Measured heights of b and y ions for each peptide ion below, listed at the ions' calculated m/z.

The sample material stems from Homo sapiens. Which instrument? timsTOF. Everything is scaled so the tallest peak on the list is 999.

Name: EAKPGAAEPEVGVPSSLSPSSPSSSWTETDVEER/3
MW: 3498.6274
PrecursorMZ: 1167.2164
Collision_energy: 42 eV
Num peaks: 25
532.273 299 y4
618.317 463 b13^2
647.299 384 y5
710.359 372 b15^2
748.347 505 y6
753.875 999 b16^2
761.836 566 y13^2
805.352 414 y14^2
810.417 512 b17^2
853.933 859 b18^2
897.395 335 y16^2
940.911 384 y17^2
945.976 719 b20^2
978.437 725 y8
989.492 560 b21^2
1079.537 67 b11
1133.011 372 y21^2
1168.566 67 b25^2
1211.056 317 y23^2
1235.627 609 b13
1251.549 305 y10
1338.581 225 y11
1522.666 183 y13
1534.223 432 b31^2
1609.698 183 y14

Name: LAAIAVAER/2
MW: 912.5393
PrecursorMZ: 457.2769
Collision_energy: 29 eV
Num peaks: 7
256.166 572 b3
369.250 462 b4
474.267 331 y4
545.304 854 y5
658.388 999 y6
729.425 944 y7
800.462 792 y8

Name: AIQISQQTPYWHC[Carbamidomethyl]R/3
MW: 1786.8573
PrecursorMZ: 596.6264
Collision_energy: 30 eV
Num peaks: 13
313.187 876 b3
335.150 958 y2
459.706 639 y6^2
472.209 752 y3
510.229 598 y7^2
638.288 855 y9^2
658.288 773 y4
681.804 700 y10^2
802.375 999 y12^2
870.468 422 b8
918.404 587 y6
1019.452 649 y7
1147.510 402 y8

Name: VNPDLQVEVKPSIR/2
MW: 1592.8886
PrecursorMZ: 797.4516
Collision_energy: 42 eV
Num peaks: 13
426.198 463 b4
472.288 378 y4
539.282 329 b5
600.383 315 y5
667.341 428 b6
699.451 999 y6
766.409 189 b7
828.494 423 y7
927.562 612 y8
994.520 387 b9
1055.621 248 y9
1168.705 220 y10
1380.785 103 y12